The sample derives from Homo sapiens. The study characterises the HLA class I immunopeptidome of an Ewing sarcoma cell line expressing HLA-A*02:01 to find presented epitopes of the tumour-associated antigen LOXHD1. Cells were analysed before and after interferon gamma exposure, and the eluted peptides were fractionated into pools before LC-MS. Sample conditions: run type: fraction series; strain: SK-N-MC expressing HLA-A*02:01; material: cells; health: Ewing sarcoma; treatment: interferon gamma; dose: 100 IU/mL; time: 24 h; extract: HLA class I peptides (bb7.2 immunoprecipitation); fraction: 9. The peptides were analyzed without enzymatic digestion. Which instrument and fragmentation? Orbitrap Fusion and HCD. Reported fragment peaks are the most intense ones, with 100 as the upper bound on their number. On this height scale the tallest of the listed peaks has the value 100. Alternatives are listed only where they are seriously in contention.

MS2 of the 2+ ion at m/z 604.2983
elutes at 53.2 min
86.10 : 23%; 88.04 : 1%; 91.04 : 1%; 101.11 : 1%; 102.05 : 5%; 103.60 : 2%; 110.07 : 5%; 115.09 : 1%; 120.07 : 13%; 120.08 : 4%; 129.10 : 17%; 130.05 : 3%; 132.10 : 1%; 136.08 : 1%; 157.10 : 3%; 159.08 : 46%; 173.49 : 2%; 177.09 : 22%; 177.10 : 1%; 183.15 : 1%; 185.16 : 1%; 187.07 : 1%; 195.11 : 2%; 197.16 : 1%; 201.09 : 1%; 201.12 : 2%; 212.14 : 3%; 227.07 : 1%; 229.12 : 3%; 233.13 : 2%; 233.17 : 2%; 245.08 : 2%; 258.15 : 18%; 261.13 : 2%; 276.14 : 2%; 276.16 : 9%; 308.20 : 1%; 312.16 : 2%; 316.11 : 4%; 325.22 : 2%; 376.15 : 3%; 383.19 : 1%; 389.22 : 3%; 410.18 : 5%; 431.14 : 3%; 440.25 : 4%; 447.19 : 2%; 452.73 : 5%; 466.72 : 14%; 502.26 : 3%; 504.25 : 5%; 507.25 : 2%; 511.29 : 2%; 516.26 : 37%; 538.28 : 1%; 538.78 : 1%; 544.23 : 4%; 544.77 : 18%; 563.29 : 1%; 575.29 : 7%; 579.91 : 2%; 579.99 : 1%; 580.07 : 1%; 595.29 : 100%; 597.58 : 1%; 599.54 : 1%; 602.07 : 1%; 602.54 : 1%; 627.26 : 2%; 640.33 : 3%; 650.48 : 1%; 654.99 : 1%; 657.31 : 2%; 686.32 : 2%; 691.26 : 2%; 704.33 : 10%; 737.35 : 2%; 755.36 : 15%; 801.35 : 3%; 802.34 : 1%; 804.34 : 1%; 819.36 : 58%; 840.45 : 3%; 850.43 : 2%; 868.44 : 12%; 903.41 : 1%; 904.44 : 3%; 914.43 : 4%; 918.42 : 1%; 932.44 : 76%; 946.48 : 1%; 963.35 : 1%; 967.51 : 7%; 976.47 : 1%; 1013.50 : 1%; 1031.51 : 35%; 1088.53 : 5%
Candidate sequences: {"KM(+15.99)LDAEDIVGT": 0.99}
Modifications: oxidation on M2
Molecular formula: C50H86N12O20S
Calculated monoisotopic mass: 1206.5802 Da
Error: +1.5 ppm
Share of listed intensity explained: 89%
Protein match: Alpha-actinin-1 (ACTN1, P12814)
Residues: 220-230
Species: Homo sapiens
Order not fixed by the main ion series: K1-M2
Fragment annotation: 120.07 = y1 | 177.09 = y2 | 276.16 = y3 | 276.14 = b2 | 389.22 = b3 | 504.25 = b4 | 575.29 = b5 | 704.33 = b6 | 819.36 = b7 | 410.18 = b7^2 | 932.44 = b8 | 466.72 = b8^2 | 1031.51 = b9 | 516.26 = b9^2 | 1088.53 = b10 | 544.77 = b10^2 | 102.05 = y1-18 | 159.08 = y2-18 | 258.15 = y3-18 | 212.14 = b2-64 | 325.22 = b3-64 | 440.25 = b4-64 | 511.29 = b5-64 | 640.33 = b6-64 | 686.32 = b6-18 | 755.36 = b7-64 | 801.35 = b7-18 | 868.44 = b8-64 | 914.43 = b8-18 | 967.51 = b9-64 | 1013.50 = b9-18 | 507.25 = b9-18^2 | 101.11 = a1 | 904.44 = a8 | 595.29 = precursor-18^2 | 129.10 = VG-28 internal | 157.10 = VG internal | 187.07 = DA internal | 201.09 = AE internal | 201.12 = LD-28 internal | 227.07 = ED-18 internal | 229.12 = LD internal | 233.13 = M(+15.99)L-28 internal | 245.08 = ED internal | 261.13 = M(+15.99)L internal | 316.11 = DAE internal | 376.15 = M(+15.99)LD internal | 431.14 = DAED internal | 447.19 = M(+15.99)LDA internal | 86.10 = imm L/I | 88.04 = imm D